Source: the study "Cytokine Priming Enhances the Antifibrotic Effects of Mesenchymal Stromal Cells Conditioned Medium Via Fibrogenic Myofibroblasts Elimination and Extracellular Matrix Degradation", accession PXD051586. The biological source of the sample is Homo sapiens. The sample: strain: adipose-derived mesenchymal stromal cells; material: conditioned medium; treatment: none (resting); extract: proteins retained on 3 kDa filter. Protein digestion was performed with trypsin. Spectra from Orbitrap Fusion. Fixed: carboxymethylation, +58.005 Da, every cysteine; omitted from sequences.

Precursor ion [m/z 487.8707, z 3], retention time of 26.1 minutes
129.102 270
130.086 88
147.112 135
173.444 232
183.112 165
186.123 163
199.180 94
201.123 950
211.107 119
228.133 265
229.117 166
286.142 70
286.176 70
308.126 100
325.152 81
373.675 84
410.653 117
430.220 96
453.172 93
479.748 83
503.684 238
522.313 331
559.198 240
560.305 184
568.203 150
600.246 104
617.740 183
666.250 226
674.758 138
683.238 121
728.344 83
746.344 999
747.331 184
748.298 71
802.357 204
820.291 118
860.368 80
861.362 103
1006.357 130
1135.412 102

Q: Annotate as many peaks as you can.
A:
- y1 +K, 147.112
- y2 +C, 308.126
- y5 +CDV, 683.238
- y6 +H, 820.291
- y6(2+), 410.653
- y8 +GE, 1006.357
- y8(2+), 503.684
- y9 +E, 1135.412
- y9(2+), 568.203
- y10(2+) +V, 617.740
- y11(2+) +N, 674.758
- b2 +LN, 228.133
- y1-18, 129.102
- y1-17, 130.086
- y9-18(2+), 559.198
- y11-17(2+), 666.250
- b2-17, 211.107
- int EGEH, 453.172

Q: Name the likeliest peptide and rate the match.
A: LNVEGEHCDVCK 99%

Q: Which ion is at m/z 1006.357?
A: Assignment for m/z 1006.357: y8, i.e. the last 8 residues (GEHCDVCK), charge 1+.

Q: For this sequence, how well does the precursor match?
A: Since the calculated m/z is 487.8710, the error works out to -0.6 ppm.

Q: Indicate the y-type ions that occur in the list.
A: y1, y2, y5, y6, y8, y9, y10 and y11.

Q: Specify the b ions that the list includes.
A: b2.